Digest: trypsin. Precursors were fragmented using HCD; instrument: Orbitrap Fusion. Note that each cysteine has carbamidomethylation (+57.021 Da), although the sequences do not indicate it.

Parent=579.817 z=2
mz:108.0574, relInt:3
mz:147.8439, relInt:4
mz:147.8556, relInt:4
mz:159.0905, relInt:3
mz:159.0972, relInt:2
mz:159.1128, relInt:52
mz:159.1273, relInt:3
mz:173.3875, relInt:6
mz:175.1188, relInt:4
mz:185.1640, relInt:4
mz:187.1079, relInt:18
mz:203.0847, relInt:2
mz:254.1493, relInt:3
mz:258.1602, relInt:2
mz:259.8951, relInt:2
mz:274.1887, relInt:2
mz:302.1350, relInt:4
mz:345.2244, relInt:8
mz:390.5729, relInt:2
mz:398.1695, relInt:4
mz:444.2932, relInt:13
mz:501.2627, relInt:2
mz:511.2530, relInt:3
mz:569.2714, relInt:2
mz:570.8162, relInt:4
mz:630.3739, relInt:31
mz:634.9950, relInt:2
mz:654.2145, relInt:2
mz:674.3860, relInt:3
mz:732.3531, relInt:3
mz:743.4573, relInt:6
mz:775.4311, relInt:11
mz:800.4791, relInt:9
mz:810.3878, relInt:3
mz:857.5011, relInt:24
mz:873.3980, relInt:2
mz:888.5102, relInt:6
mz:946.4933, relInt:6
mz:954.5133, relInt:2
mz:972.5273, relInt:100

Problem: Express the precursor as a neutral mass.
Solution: First m/z − 1.00728, then × 2: 1157.619 Da.

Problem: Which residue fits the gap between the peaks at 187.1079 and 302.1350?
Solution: The observed gap, 115.0271, agrees with the residue mass of aspartate (D), 115.0269.

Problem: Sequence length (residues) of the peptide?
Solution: The peptide has 11 residues.

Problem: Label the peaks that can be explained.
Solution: 175.1188 is y(1) | 274.1887 is y(2) | 345.2244 is y(3) | 444.2932 is y(4) | 630.3739 is y(5) | 743.4573 is y(6) | 800.4791 is y(7) | 857.5011 is y(8) | 972.5273 is y(9) | 187.1079 is b(2) | 302.1350 is b(3) | 954.5133 is y(9)-H2O | 398.1695 is b(5)-H2O | 511.2530 is b(6)-H2O | 159.1128 is a(2) | 570.8162 is precursor-H2O++ | 159.0905 is Imm-W

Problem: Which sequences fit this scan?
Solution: {"SVDGGLWVAVR": "99%"}

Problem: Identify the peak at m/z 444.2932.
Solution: The ion y(4) accounts for m/z 444.2932: the last 4 residues (VAVR), charge 1+.

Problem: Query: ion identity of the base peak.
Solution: The peak at m/z 972.5273 is y(9): the last 9 residues (DGGLWVAVR), charge 1+.

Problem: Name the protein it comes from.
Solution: Bacterial membrane protein YfhO (FEAC_09650, A0A0D8FVE5), residues 743 to 753.